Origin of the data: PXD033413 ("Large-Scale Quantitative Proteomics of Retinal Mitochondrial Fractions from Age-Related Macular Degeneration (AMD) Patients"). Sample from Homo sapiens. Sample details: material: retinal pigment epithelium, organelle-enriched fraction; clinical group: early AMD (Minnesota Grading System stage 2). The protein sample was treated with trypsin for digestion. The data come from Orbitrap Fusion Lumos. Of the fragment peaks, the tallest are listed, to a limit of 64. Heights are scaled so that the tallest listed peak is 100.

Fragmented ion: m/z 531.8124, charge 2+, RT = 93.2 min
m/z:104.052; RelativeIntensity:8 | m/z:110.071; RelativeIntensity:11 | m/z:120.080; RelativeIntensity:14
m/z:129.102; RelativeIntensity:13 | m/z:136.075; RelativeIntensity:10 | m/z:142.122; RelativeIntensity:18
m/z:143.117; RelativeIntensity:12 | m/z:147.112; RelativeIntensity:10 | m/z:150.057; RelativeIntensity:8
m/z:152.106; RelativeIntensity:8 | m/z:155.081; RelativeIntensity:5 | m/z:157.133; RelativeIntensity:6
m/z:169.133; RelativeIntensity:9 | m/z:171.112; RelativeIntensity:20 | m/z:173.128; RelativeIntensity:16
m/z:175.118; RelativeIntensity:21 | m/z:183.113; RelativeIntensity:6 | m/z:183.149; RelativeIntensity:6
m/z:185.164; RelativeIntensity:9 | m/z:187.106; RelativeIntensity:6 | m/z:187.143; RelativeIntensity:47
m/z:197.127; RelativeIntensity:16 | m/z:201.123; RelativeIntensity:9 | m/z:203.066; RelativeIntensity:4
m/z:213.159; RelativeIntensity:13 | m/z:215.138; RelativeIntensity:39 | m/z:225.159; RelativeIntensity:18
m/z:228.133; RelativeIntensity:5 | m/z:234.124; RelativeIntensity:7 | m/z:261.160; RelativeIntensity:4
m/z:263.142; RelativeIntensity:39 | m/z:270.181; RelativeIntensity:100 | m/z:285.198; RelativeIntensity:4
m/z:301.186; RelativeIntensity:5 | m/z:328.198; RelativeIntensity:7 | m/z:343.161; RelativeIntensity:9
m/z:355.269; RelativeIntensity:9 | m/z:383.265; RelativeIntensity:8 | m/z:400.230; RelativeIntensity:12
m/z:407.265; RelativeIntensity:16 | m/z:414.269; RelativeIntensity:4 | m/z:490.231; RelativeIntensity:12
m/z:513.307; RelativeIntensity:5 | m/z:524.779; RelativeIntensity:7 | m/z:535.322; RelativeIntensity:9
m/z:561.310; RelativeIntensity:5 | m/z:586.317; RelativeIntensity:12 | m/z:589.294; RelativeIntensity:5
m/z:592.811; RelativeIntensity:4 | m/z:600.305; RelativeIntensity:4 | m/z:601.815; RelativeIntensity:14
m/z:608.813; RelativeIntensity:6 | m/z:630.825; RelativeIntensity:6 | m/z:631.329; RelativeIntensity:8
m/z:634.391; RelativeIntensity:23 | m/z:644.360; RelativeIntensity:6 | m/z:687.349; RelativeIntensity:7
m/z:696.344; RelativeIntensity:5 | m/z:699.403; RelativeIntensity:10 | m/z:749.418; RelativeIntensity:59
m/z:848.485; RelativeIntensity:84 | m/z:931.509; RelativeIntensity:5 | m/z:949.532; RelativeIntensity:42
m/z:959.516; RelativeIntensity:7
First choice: LTVDVQFLK - very strong, 99%
Modified residues: none; Chemical formula: C50H83N11O14; Calculated monoisotopic mass: 1061.6121 Da; Intensity explained: 42%; Backbone bonds with an ion: 7 of 8; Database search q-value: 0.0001; Protein: N-acylethanolamine-hydrolyzing acid amidase (NAAA, Q02083); Protein positions: 155-163
Explained peaks:
120.080: F immonium
129.102: y1-18
147.112: y1
187.143: a2
197.127: b2-18
215.138: b2
343.161: internal DVQ
407.265: y3
490.231: internal DVQF
535.322: y4
634.391: y5
749.418: y6
848.485: y7
949.532: y8